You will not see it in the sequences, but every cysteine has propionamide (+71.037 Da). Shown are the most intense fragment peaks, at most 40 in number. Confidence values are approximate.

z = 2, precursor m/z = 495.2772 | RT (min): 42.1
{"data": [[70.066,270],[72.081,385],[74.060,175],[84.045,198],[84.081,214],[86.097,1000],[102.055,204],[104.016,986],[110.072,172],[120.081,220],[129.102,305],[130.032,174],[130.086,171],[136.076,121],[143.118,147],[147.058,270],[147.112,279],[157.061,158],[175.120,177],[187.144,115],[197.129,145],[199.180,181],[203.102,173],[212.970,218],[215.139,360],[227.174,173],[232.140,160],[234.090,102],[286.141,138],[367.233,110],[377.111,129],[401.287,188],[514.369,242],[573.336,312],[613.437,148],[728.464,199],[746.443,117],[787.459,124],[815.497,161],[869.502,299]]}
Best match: CSDVIIIR (almost certain)
Mods: only the fixed ones; Formula: C42H76N12O13S; Theoretical neutral mass: 988.5376 Da; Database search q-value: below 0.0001; From protein: Uridine phosphorylase (UPP2, A0AAF6DLQ4); Position in protein: 177-184; Protein's organism: Bos taurus
Marked peaks: 72.081 -> imm V | 86.097 -> imm L/I | 147.058 -> a1 | 175.120 -> y1 | 234.090 -> a2 | 377.111 -> b3 | 401.287 -> y3 | 514.369 -> y4 | 613.437 -> y5 | 728.464 -> y6 | 815.497 -> y7

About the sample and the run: In terms of species, the sample is from Bos taurus. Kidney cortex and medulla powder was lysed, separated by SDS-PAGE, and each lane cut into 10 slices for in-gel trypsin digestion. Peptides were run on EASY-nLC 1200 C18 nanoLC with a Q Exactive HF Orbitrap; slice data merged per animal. Experimental condition: strain: German Holstein; material: kidney cortex and medulla; medium: total mixed ration, 15% crude protein. For digestion, trypsin was used. Tandem mass spectra were obtained on Q Exactive HF.